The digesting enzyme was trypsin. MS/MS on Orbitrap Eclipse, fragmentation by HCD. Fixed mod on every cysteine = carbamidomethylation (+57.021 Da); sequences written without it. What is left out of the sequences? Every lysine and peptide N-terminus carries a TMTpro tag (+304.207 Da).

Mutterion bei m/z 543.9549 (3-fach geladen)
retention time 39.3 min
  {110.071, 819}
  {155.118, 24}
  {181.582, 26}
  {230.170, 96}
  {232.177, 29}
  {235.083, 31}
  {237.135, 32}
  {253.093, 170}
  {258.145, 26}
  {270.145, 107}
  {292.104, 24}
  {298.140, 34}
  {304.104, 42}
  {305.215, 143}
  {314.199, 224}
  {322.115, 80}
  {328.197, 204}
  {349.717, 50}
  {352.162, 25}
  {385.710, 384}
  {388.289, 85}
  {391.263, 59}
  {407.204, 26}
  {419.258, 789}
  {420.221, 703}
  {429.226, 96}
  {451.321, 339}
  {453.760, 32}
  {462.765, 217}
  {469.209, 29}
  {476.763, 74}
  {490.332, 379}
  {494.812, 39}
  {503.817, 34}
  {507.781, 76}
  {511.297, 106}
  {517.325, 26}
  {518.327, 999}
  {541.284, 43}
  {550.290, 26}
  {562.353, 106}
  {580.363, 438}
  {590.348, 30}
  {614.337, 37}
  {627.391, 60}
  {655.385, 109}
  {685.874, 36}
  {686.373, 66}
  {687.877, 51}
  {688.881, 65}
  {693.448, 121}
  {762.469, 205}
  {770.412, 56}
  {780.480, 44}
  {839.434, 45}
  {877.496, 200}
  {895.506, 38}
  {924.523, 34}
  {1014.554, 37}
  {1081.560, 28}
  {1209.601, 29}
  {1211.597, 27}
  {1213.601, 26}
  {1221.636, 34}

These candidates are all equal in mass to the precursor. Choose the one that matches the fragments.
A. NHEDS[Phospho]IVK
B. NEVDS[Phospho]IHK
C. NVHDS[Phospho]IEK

C, that is, NVHDS[Phospho]IEK. Ion types: b and y; matched: 3 for A, 3 for B and 11 for C.

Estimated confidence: 0.99
Matched peaks: 451.321 = y1; 580.363 = y2; 693.448 = y3; 1211.597 = y7; 419.258 = b1; 518.327 = b2; 655.385 = b3; 328.197 = b3++; 770.412 = b4; 385.710 = b4++; 469.209 = b5++; 562.353 = y2-H2O; 762.469 = y4-H3PO4; 877.496 = y5-H3PO4; 1014.554 = y6-H3PO4; 507.781 = y6-H3PO4++; 839.434 = b5-H3PO4; 420.221 = b5-H3PO4++; 476.763 = b6-H3PO4++; 1081.560 = b7-H3PO4; 541.284 = b7-H3PO4++; 391.263 = a1; 490.332 = a2; 627.391 = a3; 511.297 = precursor-H3PO4+++; 237.135 = int. VH; 253.093 = int. HD; 352.162 = int. VHD; 110.071 = Imm-H; 305.215 = whole tag